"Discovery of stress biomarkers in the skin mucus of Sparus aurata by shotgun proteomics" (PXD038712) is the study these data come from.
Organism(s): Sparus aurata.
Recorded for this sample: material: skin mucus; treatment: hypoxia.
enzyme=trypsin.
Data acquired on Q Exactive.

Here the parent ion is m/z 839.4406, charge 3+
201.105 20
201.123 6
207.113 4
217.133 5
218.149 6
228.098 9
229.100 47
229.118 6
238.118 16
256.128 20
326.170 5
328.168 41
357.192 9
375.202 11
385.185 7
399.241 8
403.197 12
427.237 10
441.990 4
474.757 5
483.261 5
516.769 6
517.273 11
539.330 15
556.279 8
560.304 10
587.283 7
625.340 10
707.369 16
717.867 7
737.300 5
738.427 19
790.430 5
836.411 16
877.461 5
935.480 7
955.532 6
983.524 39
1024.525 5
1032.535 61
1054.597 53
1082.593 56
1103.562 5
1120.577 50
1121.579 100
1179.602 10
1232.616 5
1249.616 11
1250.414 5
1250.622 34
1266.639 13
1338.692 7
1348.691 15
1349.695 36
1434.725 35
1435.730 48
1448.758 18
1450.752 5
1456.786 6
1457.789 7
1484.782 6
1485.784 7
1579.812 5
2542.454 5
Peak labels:
m/z 218.15: y2
m/z 560.30: y5
m/z 707.37: y6
m/z 836.41: y7
m/z 935.48: y8
m/z 1032.54: y9
m/z 516.77: y9^2
m/z 1179.60: y10
m/z 1266.64: y11
m/z 1434.73: y13
m/z 717.87: y13^2
m/z 625.34: b7
m/z 738.43: b8
m/z 983.52: b11
m/z 1082.59: b12
m/z 1484.78: b16
m/z 201.12: y2-NH3
m/z 1249.62: y11-NH3
m/z 483.26: b11-H2O^2
m/z 955.53: a11
m/z 1054.60: a12
m/z 1456.79: a16
m/z 238.12: int. PAS-H2O
m/z 256.13: int. PAS
m/z 326.17: int. PVE
m/z 375.20: int. FNI
m/z 403.20: int. PASF
m/z 587.28: int. PVEFN
m/z 1435.73: y13 M+1
m/z 1457.79: a16 M+1
m/z 1485.78: b16 M+1
Hits:
1. VRASGPGLTSGVPASFPVEFNIDAK (99%)
Error: -2.8 ppm | From protein: Filamin B (FLNB, A0A671XTP3) | Order taken from the database: V1-G7, T9-G11, P13-A14, N21-D23, A24-K25